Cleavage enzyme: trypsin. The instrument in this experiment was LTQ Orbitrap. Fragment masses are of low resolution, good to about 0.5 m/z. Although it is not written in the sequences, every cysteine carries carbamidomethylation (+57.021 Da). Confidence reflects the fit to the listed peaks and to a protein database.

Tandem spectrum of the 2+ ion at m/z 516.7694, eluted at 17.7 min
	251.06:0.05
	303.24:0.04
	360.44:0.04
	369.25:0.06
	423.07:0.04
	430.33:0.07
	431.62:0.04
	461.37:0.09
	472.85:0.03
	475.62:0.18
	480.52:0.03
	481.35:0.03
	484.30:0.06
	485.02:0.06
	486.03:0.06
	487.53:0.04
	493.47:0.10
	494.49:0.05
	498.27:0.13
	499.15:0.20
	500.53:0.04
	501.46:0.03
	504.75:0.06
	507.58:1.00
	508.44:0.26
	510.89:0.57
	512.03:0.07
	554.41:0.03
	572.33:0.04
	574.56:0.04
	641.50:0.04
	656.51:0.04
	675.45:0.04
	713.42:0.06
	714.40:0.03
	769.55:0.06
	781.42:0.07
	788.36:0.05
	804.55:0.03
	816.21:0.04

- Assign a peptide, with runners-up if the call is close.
  LDETLTANR
P(correct): 98%

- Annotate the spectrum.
  y3 at 360.44; y4 at 461.37; parent-H2O^2 at 507.58; b5-H2O at 554.41; b5 at 572.33; y5 at 574.56; y6 at 675.45; y7 at 804.55

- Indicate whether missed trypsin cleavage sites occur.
  It has none.

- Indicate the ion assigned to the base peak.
  The peak at m/z 507.58 comes from parent-H2O^2, that is, the whole peptide after loss of water.